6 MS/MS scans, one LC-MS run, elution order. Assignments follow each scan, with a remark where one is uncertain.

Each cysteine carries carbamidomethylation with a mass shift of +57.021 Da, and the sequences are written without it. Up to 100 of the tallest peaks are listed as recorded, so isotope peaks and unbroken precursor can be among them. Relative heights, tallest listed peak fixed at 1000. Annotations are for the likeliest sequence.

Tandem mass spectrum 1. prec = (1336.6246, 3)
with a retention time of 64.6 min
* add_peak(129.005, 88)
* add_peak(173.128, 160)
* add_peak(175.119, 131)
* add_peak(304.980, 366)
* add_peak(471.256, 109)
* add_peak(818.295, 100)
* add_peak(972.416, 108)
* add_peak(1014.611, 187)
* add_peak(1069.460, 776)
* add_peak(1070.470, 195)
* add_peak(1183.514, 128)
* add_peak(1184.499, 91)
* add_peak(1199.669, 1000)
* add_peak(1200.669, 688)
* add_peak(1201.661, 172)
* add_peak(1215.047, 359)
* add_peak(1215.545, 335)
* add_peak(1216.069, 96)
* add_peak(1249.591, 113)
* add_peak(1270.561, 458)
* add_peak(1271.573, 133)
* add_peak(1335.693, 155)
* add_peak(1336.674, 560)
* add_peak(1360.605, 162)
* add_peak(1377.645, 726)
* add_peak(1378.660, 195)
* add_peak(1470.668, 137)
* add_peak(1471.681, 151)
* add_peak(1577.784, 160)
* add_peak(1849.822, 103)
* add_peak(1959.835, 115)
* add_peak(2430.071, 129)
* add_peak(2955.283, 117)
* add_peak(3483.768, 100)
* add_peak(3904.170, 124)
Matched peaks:
y1 +R: 175.12
y8: 972.42
y9 +P: 1069.46
y10 +N: 1183.51
y11 +S: 1270.56
y13 +TV: 1470.67
y22^2: 1215.05
b12: 1249.59
b15 +TVQ: 1577.78
a2: 173.13
int(PPYL): 471.26
y9 M+1: 1070.47
y22^2 M+1: 1215.55
y11 M+1: 1271.57
y13 M+1: 1471.68
ID: SLPPNMNSVTAHTVQPPYLSTGQDTVSNPSYMNQSSR picked at isotope +2 (prob. 60%)

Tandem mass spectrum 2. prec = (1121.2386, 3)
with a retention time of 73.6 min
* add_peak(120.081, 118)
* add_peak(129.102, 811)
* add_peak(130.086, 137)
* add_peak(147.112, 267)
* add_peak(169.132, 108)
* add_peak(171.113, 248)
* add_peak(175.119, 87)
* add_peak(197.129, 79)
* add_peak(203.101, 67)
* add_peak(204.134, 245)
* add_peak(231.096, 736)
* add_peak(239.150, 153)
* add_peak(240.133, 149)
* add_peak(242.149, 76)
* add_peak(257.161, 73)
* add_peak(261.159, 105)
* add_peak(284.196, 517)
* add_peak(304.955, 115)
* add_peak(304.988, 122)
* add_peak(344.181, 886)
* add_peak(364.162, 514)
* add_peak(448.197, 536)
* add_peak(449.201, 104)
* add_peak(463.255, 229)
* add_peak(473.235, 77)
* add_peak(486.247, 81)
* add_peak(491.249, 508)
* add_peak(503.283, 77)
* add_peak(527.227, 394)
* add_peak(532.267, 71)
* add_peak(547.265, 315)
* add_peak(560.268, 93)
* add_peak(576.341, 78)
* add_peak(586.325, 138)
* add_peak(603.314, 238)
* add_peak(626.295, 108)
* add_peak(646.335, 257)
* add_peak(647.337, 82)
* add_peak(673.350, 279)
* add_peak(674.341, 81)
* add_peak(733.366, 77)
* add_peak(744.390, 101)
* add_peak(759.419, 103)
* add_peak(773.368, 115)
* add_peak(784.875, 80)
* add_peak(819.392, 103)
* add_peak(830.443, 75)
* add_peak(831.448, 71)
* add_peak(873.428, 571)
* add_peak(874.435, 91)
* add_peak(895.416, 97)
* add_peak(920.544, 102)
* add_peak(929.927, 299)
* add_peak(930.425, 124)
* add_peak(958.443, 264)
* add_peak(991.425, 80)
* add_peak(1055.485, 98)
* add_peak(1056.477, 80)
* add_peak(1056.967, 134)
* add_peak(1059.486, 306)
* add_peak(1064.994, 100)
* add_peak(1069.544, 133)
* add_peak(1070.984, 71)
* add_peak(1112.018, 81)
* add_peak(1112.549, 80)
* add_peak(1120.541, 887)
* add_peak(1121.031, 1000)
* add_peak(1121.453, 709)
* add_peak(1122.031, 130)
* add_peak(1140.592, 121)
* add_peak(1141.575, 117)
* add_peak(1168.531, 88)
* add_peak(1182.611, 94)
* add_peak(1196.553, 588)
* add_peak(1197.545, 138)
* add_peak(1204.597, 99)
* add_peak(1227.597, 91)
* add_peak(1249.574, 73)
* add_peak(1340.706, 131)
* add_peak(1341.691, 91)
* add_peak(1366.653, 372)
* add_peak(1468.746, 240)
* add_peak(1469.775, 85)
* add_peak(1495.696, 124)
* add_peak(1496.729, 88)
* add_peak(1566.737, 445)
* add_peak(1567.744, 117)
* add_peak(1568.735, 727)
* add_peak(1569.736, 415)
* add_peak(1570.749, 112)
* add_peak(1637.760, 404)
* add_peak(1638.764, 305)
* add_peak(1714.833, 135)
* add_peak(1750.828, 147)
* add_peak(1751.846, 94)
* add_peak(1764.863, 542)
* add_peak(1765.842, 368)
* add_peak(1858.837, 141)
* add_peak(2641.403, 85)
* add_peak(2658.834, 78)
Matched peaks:
y1 +K: 147.11
y4 +QQE: 532.27
y5 +A: 603.31
y7 +YE: 895.42
y9 +CI: 1168.53
y13: 1568.74
y13^2: 784.88
y15 +PV: 1764.86
b6: 560.27
b7 +I: 673.35
b8 +A: 744.39
b9 +E: 873.43
b11 +PV: 1069.54
b12 +A: 1140.59
b14 +SL: 1340.71
b15 +Q: 1468.75
y1-18: 129.10
y1-17: 130.09
immonium F: 120.08
b9 M+1: 874.44
y13 M+1: 1569.74
y13 M+2: 1570.75
ID: KN(+0.98)GSTAIAEPVASLQKPVPVFGCIYEAQQEK picked at isotope +1 (prob. 75%)

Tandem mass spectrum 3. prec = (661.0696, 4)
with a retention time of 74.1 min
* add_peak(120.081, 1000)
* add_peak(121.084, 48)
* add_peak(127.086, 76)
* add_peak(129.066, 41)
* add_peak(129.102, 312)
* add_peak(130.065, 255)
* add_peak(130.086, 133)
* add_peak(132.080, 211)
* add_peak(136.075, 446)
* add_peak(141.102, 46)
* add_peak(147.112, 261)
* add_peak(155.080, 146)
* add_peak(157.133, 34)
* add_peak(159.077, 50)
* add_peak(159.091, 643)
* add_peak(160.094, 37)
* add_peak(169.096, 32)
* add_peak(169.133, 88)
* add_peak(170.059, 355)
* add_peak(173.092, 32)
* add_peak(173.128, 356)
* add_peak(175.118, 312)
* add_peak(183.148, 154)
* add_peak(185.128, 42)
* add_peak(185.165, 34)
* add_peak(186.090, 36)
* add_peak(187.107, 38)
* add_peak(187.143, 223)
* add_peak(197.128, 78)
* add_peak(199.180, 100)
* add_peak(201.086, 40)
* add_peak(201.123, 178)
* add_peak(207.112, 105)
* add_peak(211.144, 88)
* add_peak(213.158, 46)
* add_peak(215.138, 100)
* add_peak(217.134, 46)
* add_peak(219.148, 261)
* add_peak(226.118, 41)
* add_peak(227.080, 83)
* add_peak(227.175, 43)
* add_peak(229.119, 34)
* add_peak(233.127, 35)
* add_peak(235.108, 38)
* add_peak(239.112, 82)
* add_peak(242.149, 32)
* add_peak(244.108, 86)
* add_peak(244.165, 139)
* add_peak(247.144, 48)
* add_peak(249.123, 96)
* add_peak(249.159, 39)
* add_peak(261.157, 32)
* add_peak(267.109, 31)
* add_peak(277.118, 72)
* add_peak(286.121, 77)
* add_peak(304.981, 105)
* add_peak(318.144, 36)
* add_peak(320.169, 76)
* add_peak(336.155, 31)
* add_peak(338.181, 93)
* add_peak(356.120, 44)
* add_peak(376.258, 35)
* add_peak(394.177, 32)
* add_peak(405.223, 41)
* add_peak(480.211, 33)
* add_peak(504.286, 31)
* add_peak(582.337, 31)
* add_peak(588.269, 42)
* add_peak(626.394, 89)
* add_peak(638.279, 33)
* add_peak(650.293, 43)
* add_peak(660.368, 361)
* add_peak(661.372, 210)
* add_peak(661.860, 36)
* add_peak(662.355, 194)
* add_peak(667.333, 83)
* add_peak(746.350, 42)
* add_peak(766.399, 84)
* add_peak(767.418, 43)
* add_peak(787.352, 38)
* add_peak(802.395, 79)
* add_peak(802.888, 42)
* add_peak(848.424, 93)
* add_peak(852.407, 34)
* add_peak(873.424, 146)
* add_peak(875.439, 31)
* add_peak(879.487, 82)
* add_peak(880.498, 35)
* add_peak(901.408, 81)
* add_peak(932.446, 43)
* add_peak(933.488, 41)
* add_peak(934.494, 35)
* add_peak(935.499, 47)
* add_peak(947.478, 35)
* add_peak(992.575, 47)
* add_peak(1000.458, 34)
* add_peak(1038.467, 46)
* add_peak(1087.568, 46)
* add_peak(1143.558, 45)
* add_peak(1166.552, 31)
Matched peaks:
y1 +R: 175.12
y8: 901.41
y9 +H: 1038.47
y10^2 +H: 588.27
y14^2: 802.40
b2 +FV: 247.14
y18-17^2: 1000.46
a2: 219.15
immonium F: 120.08
immonium F M+1: 121.08
ID: FVFETENGLLALMHHSNHVDSSR picked at isotope +1 (prob. 55%)

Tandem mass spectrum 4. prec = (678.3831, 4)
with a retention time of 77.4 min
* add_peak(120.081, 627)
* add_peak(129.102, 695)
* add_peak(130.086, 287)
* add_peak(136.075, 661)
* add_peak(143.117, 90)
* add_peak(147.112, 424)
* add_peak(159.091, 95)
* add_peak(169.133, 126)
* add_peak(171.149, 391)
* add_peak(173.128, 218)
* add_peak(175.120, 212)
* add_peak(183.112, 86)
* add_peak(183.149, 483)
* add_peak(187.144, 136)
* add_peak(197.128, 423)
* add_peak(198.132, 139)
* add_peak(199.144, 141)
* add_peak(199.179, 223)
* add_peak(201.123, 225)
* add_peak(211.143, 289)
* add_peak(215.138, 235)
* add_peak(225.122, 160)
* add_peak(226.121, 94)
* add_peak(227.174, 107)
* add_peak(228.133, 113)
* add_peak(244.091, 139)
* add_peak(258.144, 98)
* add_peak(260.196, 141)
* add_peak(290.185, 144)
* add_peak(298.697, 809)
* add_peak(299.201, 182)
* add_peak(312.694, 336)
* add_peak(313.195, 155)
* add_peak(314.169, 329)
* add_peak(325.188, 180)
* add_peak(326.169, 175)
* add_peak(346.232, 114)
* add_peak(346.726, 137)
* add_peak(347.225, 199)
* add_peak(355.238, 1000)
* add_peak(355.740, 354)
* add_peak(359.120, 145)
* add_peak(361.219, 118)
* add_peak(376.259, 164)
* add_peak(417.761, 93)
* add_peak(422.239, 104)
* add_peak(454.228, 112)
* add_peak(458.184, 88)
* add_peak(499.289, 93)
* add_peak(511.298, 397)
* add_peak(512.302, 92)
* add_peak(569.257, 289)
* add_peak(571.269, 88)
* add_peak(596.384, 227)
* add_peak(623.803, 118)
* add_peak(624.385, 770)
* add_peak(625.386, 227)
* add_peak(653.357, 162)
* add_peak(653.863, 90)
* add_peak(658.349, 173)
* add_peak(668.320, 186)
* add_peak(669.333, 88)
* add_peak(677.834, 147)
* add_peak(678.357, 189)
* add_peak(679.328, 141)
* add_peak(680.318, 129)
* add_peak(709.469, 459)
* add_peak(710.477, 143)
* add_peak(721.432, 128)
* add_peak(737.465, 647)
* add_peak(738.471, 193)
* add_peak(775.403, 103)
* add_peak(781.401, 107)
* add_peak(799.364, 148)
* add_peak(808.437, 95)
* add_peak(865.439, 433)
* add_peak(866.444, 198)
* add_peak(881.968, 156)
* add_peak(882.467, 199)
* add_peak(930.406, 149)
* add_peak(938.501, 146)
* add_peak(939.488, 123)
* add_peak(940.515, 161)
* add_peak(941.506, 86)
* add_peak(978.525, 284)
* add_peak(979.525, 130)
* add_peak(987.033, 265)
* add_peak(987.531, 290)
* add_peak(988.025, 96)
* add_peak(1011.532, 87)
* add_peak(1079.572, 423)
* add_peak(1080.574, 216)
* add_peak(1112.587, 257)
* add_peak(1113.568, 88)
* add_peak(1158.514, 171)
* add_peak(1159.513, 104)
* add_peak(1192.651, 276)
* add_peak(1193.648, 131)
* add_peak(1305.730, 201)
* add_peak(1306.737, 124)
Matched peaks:
y1 +K: 147.11
y3 +FQ: 422.24
y5 +EE: 680.32
y7 +GK: 865.44
y8 +L: 978.53
y9 +T: 1079.57
y10 +L: 1192.65
y15^2: 881.97
y16^2 +L: 938.50
y17^2 +P: 987.03
y17^3: 658.35
b4: 511.30
b5 +I: 624.39
b5^2: 312.69
b6 +I: 737.47
b7^2 +P: 417.76
b11: 1305.73
b11^2: 653.36
y1-18: 129.10
y1-17: 130.09
y2-17: 258.14
a5: 596.38
a6: 709.47
int(PLN): 325.19
int(NED): 359.12
int(PLNE): 454.23
int(NEDV): 458.18
int(PLNED): 569.26
int(PLNEDV): 668.32
immonium F: 120.08
b5^2 M+1: 313.20
b4 M+1: 512.30
b5 M+1: 625.39
b11^2 M+1: 653.86
a6 M+1: 710.48
b6 M+1: 738.47
y7 M+1: 866.44
y15^2 M+1: 882.47
y8 M+1: 979.53
y17^2 M+1: 987.53
y17^2 M+2: 988.03
y9 M+1: 1080.57
y10 M+1: 1193.65
b11 M+1: 1306.74
ID: RKPEIIPLNEDVLLTLGKEEFQK picked at isotope +1 (prob. 99%)
Molecular formula: C123H205N31O37
Calculated monoisotopic mass: 2708.5113 Da
Backbone bonds with an ion: 13 of 22
From protein: Centromere protein K (Cenpk, Q9ESN5)
Location: 79-101
Order not shown by the fragments: R1-E4, N9-D11, V12-L13, G17-K18, F21-Q22

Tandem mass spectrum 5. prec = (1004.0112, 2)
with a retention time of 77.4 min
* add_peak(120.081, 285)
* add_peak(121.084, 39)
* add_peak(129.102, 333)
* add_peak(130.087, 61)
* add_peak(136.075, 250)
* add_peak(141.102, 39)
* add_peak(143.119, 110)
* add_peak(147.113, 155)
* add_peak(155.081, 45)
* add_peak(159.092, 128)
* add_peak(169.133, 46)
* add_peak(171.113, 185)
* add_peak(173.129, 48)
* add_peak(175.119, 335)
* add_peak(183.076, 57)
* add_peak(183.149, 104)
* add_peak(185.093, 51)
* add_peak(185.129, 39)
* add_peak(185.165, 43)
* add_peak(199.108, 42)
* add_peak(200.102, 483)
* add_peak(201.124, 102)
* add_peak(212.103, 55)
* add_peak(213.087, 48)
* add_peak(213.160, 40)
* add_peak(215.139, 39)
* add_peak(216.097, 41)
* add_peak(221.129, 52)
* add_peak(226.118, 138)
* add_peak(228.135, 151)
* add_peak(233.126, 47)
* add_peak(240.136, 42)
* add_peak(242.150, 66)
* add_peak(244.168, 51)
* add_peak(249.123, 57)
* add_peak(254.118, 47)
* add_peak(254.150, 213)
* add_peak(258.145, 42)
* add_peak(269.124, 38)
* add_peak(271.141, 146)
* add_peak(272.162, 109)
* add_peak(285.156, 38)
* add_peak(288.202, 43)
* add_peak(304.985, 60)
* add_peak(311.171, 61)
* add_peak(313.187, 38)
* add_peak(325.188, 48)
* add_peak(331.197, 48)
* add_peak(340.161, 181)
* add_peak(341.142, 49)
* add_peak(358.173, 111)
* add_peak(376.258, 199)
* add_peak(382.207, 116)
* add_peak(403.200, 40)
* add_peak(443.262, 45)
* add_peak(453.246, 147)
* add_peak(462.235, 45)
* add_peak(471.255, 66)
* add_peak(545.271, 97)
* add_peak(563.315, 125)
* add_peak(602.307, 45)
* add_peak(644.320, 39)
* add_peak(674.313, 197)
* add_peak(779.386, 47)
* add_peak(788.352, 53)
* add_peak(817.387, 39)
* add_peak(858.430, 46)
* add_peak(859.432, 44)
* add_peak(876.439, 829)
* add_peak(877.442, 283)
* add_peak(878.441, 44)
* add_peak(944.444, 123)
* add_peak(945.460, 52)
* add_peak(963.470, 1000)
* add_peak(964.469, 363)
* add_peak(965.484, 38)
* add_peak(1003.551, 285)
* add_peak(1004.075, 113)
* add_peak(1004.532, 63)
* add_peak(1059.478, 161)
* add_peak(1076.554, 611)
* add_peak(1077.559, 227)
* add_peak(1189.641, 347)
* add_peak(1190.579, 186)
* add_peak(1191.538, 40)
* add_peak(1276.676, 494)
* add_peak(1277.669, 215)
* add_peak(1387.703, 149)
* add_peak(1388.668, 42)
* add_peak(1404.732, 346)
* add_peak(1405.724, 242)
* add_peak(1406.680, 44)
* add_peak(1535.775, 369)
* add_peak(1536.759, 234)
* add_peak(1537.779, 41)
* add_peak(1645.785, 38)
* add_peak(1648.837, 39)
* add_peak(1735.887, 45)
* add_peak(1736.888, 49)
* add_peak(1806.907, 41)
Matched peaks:
y1 +R: 175.12
y2 +L: 288.20
y5 +TSS: 563.32
y7 +SE: 779.39
y8 +P: 876.44
y9 +S: 963.47
y10 +L: 1076.55
y11 +L: 1189.64
y12 +S: 1276.68
y13 +Q: 1404.73
y14 +M: 1535.78
y15 +L: 1648.84
y16 +S: 1735.89
y17 +A: 1806.91
b2 +AQ: 200.10
b3 +A: 271.14
b4 +S: 358.17
b5 +L: 471.26
b8 +MQS: 817.39
y8-18: 858.43
y9-18: 945.46
y13-17: 1387.70
b2-17: 183.08
b3-17: 254.12
b4-18: 340.16
b4-17: 341.14
b5-18: 453.25
a5: 443.26
int(SL-28): 173.13
int(SP): 185.09
int(SL): 201.12
int(QS): 216.10
int(ASL-18): 254.15
int(ASL): 272.16
int(ASLM): 403.20
y8-18 M+1: 859.43
y8 M+1: 877.44
y8 M+2: 878.44
y9 M+1: 964.47
y10 M+1: 1077.56
y12 M+1: 1277.67
y13 M+1: 1405.72
y16 M+1: 1736.89
ID: AQASLMQSLLSPSETSSLR picked at isotope +1 (prob. 99%)
Molecular formula: C83H144N24O31S
Calculated monoisotopic mass: 2005.0150 Da
Backbone bonds with an ion: 14 of 18
From protein: FERM, RhoGEF and pleckstrin domain protein 2 (Farp2, D3Z4C0)
Location: 649-667
Order not shown by the fragments: A1-Q2, S13-E14, T15-S17

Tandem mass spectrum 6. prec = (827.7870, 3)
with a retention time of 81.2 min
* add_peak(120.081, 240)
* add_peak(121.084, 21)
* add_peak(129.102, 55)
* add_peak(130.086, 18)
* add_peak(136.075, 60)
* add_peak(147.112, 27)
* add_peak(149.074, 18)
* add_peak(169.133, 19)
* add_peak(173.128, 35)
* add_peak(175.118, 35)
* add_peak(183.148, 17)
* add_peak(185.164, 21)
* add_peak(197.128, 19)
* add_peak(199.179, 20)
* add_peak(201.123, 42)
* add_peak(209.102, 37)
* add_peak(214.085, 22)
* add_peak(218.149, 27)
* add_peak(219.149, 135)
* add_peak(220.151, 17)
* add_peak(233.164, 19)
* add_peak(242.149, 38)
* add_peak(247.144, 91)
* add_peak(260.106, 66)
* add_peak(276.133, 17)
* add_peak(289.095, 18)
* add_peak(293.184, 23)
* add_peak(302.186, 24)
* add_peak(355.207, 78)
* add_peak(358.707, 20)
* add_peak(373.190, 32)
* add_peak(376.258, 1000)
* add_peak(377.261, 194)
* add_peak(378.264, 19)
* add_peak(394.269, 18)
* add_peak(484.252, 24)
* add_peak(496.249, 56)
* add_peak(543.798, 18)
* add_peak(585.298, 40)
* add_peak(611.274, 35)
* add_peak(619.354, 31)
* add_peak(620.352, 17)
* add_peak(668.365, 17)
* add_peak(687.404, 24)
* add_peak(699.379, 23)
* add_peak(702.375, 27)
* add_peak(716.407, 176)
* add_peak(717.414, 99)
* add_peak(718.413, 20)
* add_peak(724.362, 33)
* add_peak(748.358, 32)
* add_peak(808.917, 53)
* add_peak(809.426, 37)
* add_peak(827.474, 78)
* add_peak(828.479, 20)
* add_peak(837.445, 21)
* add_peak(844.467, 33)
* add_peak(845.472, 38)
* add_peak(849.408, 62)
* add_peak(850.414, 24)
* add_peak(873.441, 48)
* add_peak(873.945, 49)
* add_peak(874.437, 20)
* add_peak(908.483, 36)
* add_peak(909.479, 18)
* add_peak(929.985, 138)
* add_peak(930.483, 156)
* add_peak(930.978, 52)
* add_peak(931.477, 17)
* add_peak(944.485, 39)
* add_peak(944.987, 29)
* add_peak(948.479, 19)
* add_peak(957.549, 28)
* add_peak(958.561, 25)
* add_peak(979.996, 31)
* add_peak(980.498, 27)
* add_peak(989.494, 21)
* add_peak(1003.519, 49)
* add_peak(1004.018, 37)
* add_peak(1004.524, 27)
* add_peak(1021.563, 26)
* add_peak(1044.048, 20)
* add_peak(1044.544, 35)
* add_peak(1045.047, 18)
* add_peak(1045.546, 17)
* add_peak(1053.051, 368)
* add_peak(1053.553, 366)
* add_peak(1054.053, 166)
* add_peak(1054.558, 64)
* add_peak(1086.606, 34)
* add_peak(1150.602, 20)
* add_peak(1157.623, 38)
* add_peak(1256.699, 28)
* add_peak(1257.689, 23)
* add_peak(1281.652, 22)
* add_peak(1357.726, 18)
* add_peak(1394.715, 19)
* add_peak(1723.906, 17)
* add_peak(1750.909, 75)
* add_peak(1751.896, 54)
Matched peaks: no ion series assigned
ID: unassigned

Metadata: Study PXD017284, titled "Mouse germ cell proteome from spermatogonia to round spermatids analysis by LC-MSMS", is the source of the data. The sample was prepared from Mus musculus. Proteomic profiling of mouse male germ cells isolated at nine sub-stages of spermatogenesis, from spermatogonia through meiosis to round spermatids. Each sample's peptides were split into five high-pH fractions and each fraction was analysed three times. Conditions of this sample: material: male germ cells; fraction: fraction 4. Proteins were proteolysed with trypsin. Fragmentation by HCD; spectra measured on Q Exactive HF.